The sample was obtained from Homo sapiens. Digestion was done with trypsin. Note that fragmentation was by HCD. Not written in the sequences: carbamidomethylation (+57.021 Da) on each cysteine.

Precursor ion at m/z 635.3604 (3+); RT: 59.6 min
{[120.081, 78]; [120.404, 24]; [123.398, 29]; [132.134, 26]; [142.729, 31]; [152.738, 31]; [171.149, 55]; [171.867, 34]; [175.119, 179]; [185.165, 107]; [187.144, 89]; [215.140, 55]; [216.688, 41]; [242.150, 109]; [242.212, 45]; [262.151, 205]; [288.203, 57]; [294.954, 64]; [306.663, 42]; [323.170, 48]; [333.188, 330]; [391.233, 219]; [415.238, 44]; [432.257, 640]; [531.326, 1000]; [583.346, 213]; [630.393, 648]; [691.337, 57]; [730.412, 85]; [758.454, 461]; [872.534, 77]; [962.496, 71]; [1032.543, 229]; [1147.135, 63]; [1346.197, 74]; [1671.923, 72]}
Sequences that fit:
1. LVEQLFSSGAIQVVVASR selected as M+1 [90%]
Formula: C85H143N23O26
Calculated mass: 1902.0575 Da
Matched intensity: 76%
Bond coverage: 10 of 17
Measured neutral mass: 1903.059 Da (M+1 peak)
Order taken from the database: L1-L5, S7-A10
Fragment assignments: 531.326 = y5, 630.393 = y6, 432.257 = y4, 758.454 = y7, 333.188 = y3, 1032.543 = b10, 583.346 = b5, 262.151 = y2, 175.119 = y1, 242.150 = int. QL, 185.165 = a2, 730.412 = b6, 120.081 = immonium F